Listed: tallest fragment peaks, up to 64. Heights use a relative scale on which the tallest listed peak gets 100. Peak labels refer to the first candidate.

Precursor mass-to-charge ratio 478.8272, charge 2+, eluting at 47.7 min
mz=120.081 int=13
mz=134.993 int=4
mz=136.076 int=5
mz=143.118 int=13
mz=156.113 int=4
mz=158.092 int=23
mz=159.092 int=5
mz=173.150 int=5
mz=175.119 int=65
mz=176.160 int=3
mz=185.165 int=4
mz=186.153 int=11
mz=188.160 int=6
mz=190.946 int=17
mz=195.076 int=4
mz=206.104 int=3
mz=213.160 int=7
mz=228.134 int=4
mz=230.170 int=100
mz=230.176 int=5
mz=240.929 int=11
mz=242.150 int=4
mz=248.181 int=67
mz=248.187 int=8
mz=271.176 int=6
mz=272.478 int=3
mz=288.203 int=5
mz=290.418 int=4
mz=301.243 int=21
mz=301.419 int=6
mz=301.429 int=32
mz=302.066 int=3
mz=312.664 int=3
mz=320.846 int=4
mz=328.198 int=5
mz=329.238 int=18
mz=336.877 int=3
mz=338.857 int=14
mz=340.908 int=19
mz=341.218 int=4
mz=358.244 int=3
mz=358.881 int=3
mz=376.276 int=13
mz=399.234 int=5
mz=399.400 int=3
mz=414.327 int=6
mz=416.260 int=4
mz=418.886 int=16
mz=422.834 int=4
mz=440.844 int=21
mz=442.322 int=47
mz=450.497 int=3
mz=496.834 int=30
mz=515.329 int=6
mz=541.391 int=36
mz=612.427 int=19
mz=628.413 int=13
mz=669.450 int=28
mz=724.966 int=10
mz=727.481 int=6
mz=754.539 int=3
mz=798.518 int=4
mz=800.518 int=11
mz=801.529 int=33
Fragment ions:
y1 +R	175.119
y2 +L	288.203
y4 +AG	416.260
y5 +V	515.329
y6 +L	628.413
b1 +(+229.16)-V	329.238
b2 +L	442.322
b3 +V	541.391
b4 +A	612.427
b5 +G	669.450
y1-17	158.092
y2-17	271.176
y3-17	328.198
y4-17	399.234
a1	301.243
a2	414.327
int. VAG	228.134
int. AGL	242.150
int. LVAG	341.218
tag ion	230.170
Interpretation: (+229.16)-VLVAGLR - very high, 98%
Mods: a TMT 6/10/11-plex tag on the N-terminus
Molecular formula: C41[13C]4H82N11[15N]O10
Calculated monoisotopic mass: 955.6381 Da
Mass error: +1.8 ppm
Explained intensity: 48%
Source protein: LOC72520 protein (LOC72520, Q811J2)
Residues: 384-390
Protein's organism: Mus musculus
Order not shown by the fragments: none

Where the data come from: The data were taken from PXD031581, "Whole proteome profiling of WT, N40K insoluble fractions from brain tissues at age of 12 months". Species: Mus musculus. The sample: run type: fraction series; material: hippocampus; time: 12 months of age; extract: RIPA-insoluble fraction (8 M urea, 2% SDS); tmt mix: wild type and N40K transgenic; fraction: 33. The protease here was trypsin. Precursors were fragmented using HCD; instrument: Q Exactive HF.